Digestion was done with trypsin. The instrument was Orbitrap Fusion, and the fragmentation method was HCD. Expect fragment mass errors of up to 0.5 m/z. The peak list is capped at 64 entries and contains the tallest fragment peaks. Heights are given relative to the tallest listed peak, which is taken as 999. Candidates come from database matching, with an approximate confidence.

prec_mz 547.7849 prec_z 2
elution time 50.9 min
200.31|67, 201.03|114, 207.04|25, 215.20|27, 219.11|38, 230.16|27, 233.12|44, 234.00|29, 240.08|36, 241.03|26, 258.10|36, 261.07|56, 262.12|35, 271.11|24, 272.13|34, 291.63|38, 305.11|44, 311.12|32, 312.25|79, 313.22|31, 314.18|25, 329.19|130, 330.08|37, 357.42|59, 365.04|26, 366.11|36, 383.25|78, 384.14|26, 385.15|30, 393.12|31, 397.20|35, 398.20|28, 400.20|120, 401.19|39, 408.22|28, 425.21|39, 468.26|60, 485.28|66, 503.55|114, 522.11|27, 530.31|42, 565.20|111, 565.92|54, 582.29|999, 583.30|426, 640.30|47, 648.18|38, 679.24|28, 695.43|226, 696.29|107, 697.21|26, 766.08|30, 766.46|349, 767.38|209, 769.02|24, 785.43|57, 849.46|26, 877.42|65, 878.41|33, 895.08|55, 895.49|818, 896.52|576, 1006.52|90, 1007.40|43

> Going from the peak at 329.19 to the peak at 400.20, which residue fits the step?
Here the gap is 71.01, a match for alanine (A) with its residue mass of 71.04.

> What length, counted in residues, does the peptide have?
9 amino acid residues.

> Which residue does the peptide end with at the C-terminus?
Arginine (R).

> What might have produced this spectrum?
- AQEAIPYFR (almost certain)

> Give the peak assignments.
485.28 y(3), 582.29 y(4), 695.43 y(5), 766.46 y(6), 895.49 y(7), 329.19 b(3), 400.20 b(4), 468.26 y(3)-NH3, 877.42 y(7)-H2O, 1006.52 y(8)-NH3, 503.55 y(8)-H2O 2+, 311.12 b(3)-H2O, 383.25 b(4)-NH3, 384.14 b(4)-NH3 isotope, 401.19 b(4) isotope, 583.30 y(4) isotope, 696.29 y(5) isotope, 767.38 y(6) isotope, 896.52 y(7) isotope, 1007.40 y(8)-NH3 isotope

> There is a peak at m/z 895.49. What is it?
m/z 895.49 corresponds to y(7), i.e. the last 7 residues (EAIPYFR), charge 1+.

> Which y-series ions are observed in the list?
y3, y4, y5, y6 and y7.

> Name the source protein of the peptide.
Phosphoglucomutase, chloroplastic (PGMP, Q9SCY0), residues 374 to 382 (shared; other genes: 1).